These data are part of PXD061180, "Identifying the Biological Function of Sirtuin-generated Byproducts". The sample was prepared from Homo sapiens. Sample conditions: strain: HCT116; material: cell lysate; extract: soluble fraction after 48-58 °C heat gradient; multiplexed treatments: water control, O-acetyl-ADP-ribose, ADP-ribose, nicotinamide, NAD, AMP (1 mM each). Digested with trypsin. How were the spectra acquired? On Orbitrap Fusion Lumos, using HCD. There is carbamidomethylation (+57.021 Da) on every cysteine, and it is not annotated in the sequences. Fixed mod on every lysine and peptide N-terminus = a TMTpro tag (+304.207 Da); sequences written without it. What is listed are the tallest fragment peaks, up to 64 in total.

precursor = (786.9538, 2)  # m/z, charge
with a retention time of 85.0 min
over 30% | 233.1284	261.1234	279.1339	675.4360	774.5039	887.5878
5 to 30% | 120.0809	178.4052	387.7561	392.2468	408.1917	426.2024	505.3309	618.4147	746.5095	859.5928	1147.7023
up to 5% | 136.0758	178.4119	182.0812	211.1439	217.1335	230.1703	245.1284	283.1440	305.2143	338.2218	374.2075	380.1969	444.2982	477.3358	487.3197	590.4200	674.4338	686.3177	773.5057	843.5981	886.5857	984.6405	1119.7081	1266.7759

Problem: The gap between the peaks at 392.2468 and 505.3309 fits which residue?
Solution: Spacing 113.0841 -> leucine or isoleucine (L/I), residue mass 113.0841.

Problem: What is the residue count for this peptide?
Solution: Peptide length = 11 residues.

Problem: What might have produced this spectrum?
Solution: SIIGVIPYFPY 0.99

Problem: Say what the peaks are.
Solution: 120.0809 F immonium; 136.0758 Y immonium; 182.0812 y1+; 211.1439 int. IP; 217.1335 int. FP-CO; 245.1284 int. FP; 261.1234 y2-H2O+; 279.1339 y2+; 305.2143 intact tag; 374.2075 int. IPY; 392.2468 b1+; 408.1917 y3-H2O+; 426.2024 y3+; 477.3358 a2+; 487.3197 b2-H2O+; 505.3309 b2+; 590.4200 a3+; 618.4147 b3+; 675.4360 b4+; 686.3177 y5+; 746.5095 a5+; 774.5039 b5+; 859.5928 a6+; 887.5878 b6+; 984.6405 b7+; 1119.7081 a8+; 1147.7023 b8+

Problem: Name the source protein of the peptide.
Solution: Phosphoribosyl pyrophosphate synthase-associated protein 2 (PRPSAP2, O60256), residues 103 to 113.

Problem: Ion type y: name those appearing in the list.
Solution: y1, y2, y3 and y5.

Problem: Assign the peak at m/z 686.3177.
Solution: Ion: y5+. m/z: 686.3177. Corresponds to the last 5 residues (PYFPY), charge 1+.

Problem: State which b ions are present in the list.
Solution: b1, b2, b3, b4, b5, b6, b7 and b8.